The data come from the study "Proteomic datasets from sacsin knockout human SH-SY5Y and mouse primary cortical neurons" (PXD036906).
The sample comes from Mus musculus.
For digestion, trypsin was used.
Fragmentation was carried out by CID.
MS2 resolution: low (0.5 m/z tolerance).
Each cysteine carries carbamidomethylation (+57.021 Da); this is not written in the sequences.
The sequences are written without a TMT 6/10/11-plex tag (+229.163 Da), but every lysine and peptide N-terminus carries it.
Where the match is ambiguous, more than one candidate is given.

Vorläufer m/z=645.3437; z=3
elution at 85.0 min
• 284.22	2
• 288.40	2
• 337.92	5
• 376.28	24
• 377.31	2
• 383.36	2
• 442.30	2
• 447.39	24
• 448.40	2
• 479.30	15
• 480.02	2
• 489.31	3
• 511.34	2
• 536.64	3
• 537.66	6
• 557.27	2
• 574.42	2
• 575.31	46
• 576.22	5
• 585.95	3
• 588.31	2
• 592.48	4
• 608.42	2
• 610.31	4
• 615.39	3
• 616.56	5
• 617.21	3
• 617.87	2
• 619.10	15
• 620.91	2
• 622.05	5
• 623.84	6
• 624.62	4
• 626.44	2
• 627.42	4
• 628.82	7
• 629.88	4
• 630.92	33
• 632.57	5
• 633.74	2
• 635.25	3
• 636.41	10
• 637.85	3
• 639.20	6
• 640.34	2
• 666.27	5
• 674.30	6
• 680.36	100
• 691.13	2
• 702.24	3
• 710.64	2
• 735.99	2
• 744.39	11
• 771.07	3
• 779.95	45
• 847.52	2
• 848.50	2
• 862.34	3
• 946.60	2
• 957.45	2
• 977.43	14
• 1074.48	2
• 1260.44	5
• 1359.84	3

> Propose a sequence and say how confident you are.
SALNSCDPWVQAK
Estimated probability: 0.99

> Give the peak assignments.
680.36 is b10++; 575.31 is y3+; 779.95 is b12++; 630.92 is b9++; 376.28 is y1+; 447.39 is y2+; 479.30 is y6++; 977.43 is b7+; 744.39 is b11++; 537.66 is b8++; 576.22 is y3+ M+1; 337.92 is y4++; 1260.44 is b9+; 489.31 is b7++; 862.34 is b6+; 615.39 is b4+; 702.24 is b5+; 957.45 is y6+; 557.27 is y3-H2O+; 377.31 is y1+ M+1; 1074.48 is b8+; 448.40 is y2+ M+1

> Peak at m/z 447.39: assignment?
Identity of m/z 447.39: y2+ - the last 2 residues (AK), charge 1+.

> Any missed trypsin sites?
Zero.